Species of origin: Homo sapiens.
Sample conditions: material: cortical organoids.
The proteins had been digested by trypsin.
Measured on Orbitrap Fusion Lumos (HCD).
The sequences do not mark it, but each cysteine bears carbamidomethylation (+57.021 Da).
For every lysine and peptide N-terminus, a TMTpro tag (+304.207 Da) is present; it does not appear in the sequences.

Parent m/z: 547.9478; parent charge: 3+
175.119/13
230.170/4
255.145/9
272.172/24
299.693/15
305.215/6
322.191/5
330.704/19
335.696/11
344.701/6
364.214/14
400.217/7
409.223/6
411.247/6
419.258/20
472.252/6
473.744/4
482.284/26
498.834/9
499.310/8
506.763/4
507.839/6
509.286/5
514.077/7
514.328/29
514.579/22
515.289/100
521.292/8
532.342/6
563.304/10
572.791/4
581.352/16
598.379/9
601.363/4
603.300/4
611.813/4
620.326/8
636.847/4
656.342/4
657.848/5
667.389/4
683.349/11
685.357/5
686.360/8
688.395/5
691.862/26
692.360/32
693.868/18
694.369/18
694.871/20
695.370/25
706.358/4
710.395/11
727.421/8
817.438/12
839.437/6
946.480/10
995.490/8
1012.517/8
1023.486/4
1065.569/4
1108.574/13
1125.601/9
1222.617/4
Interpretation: NLS[Phospho]SEEVARPR
ID confidence: 0.95
Close rivals: n/a
PTMs: phosphorylation on S3
Chemical formula: C59[13C]7H114N19[15N]2O25P
Precursor mass error: +0.5 ppm
Protein match: SH3-containing GRB2-like protein 3-interacting protein 1 (SGIP1, Q9BQI5)
Observed mass: 1640.822 Da
Order not shown by the fragments: S4-E5, A8-R9
Fragment matches:
ion	m/z
y1	175.12
y2	272.17
y4	499.31
y5	598.38
y5^2+	299.69
y6	727.42
y6^2+	364.21
y8^2+	472.25
b1	419.26
b2	532.34
y2-17	255.15
y3-17	411.25
y4-17	482.28
y5-17	581.35
y6-17	710.40
y7-17	839.44
y9-98	1012.52
y9-98^2+	506.76
y10-98	1125.60
y10-98^2+	563.30
b2-18	514.33
b3-98	601.36
b4-98	688.40
b5-98	817.44
b6-98	946.48
b9-98^2+	636.85
parent-98^3+	515.29
cleaved tag	305.22